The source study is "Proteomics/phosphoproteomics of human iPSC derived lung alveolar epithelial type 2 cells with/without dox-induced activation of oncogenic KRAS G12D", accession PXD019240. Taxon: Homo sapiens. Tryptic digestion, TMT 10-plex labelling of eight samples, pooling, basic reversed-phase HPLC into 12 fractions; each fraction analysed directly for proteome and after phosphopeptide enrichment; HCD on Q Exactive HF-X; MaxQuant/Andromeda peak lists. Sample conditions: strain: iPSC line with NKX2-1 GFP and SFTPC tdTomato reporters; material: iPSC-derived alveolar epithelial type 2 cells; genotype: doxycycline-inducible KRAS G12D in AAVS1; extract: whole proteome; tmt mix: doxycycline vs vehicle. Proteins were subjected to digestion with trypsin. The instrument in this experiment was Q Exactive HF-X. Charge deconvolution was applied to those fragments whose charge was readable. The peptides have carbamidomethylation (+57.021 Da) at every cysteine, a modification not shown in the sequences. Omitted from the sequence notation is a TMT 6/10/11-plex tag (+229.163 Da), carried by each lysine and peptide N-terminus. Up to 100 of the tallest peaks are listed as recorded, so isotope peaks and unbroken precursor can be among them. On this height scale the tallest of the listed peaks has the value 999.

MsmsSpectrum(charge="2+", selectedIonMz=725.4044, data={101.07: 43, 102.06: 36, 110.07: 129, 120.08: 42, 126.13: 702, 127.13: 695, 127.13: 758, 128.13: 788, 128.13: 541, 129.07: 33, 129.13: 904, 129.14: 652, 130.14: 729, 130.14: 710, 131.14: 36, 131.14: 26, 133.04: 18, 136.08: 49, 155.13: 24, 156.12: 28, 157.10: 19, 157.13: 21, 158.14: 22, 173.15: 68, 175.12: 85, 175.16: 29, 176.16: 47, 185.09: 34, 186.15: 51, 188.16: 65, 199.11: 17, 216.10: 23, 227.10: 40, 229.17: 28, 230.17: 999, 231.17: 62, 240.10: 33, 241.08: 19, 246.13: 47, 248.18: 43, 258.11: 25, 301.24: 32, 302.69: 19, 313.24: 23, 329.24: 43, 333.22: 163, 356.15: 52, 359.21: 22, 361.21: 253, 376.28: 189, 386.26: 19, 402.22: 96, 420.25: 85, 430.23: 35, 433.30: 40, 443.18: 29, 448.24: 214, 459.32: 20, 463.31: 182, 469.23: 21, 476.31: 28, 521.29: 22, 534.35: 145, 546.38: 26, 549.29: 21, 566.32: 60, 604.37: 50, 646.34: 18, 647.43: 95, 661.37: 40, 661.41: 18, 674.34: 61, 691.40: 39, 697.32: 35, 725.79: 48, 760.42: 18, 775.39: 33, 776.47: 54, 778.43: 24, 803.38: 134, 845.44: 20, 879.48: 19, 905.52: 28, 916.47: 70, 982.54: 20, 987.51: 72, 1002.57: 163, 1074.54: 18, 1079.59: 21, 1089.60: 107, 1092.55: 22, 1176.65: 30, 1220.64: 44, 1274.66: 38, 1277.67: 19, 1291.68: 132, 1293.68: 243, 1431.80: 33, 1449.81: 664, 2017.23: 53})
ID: MSPEELASK
Probability correct: 0.99
Alternative assignments: -
Chemical formula: C57[13C]8H110N12[15N]2O20S
Calculated mass: 1448.7951 Da
Precursor mass error: -0.6 ppm
Source protein: PHD finger protein 3 (PHF3, Q92576)
Measured neutral mass: 1448.794 Da
Assigned peaks:
immonium E 102.06
reporter ion 126.13
reporter ion 127.13
reporter ion 127.13
reporter ion 128.13
reporter ion 128.13
reporter ion 129.13
reporter ion 129.14
reporter ion 130.14
reporter ion 130.14
reporter ion 131.14
reporter ion 131.14
intact tag 230.17
intact tag iso1 231.17
a1 333.22
internal-PEE 356.15
b1 361.21
y1 376.28
a2 420.25
b2-H2O 430.23
internal-SPEE 443.18
b2 448.24
y2 463.31
internal-PEEL 469.23
y3 534.35
a4 646.34
y4 647.43
b4 674.34
a5 775.39
y5 776.47
b5 803.38
y6 905.52
b6 916.47
b7 987.51
y7 1002.57
b8 1074.54
y8 1089.60
precursor 1449.81